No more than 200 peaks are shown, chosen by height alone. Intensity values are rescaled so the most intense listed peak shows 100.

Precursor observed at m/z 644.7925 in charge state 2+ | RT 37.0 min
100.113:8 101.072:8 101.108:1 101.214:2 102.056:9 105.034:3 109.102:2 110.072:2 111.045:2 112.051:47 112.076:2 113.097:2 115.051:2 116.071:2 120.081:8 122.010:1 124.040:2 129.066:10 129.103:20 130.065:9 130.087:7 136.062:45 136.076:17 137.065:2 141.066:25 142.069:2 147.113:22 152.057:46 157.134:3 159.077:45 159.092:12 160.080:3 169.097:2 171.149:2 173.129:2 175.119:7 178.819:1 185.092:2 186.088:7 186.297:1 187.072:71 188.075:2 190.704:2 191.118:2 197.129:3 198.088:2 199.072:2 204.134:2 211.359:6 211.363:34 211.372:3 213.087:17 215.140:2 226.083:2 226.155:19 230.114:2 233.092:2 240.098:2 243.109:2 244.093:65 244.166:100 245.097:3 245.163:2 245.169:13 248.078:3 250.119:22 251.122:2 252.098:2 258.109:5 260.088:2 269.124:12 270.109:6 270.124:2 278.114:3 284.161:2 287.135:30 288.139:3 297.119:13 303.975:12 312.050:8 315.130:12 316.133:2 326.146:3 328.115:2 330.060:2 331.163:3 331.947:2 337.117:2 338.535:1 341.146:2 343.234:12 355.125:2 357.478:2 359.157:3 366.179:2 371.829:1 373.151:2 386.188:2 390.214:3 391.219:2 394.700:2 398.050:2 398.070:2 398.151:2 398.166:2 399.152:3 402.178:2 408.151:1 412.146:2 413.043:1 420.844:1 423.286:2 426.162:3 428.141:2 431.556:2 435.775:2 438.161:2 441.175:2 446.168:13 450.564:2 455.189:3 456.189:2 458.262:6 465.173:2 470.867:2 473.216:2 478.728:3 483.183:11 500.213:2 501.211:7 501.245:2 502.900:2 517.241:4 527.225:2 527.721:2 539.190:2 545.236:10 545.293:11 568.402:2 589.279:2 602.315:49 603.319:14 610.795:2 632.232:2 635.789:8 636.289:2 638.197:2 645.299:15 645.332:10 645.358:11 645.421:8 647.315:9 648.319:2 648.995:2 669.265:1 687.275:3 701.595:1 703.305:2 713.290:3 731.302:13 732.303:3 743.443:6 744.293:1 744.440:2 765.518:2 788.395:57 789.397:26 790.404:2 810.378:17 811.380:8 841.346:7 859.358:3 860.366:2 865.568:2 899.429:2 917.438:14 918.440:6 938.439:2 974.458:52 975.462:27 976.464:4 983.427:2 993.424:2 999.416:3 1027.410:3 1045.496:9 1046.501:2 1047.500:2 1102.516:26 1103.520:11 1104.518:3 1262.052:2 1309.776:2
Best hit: GEGAGEWGSDVPK [high, 99%]
Theoretical neutral mass: 1287.5731 Da; Precursor error: -2.1 ppm; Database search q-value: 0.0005; Protein's organism: Mus musculus; Observed mass: 1287.570 Da
Matched peaks:
y2 244.166
b2 187.072
b3 244.093
y7 788.395
y9 974.458
y6 602.315
a2 159.077
a4 287.135
y9 M+1 975.462
y11 1102.516
y7 M+1 789.397
y1 147.113
y1-H2O 129.103
y2-H2O 226.155
y6 M+1 603.319
y8 917.438
internal-WGSD 446.168
b4-H2O 297.119
y2 M+1 245.169
immonium W 159.092
b4 315.130
y3 343.234
y11 M+1 1103.520
b6-H2O 483.183
y5 545.293
internal-GA 129.066
immonium E 102.056
y10 1045.496
internal-GA-CO 101.072
prec-H2O++ 635.789
y1-NH3 130.087
internal-GAG 186.088
y8 M+1 918.440
y4 458.262
internal-EGA 258.109
y9 M+2 976.464
internal-GSDV 359.157
a4 M+1 288.139
b11-H2O 1027.410
b3 M+1 245.097
b7 687.275
a2 M+1 160.080
y9-H2O++ 478.728
y11 M+2 1104.518
internal-VP 197.129
internal-EGA-H2O 240.098
b3-H2O 226.083
y10 M+1 1046.501
internal-GEW 373.151
y7-NH3++ 386.188
internal-GSD 260.088
b2 M+1 188.075
y8-H2O 899.429
b4 M+1 316.133
y10 M+2 1047.500
prec-H2O++ M+1 636.289
y7++ 394.700
y7 M+2 790.404
b7-H2O 669.265
b8 744.293
immonium K 101.108

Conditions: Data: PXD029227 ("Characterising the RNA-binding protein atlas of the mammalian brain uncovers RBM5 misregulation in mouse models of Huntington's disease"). Taxonomy: Mus musculus. Sample details: material: brain hemisphere dissociated cells; genotype: wild type (R6/2 littermate); treatment: UV cross-linked (254 nm); extract: oligo(dT) pull-down of RNA-bound peptides; method: Q Exactive HF, C18 nanoLC, DDA. Proteins were proteolysed with trypsin. Precursor fragmentation: HCD.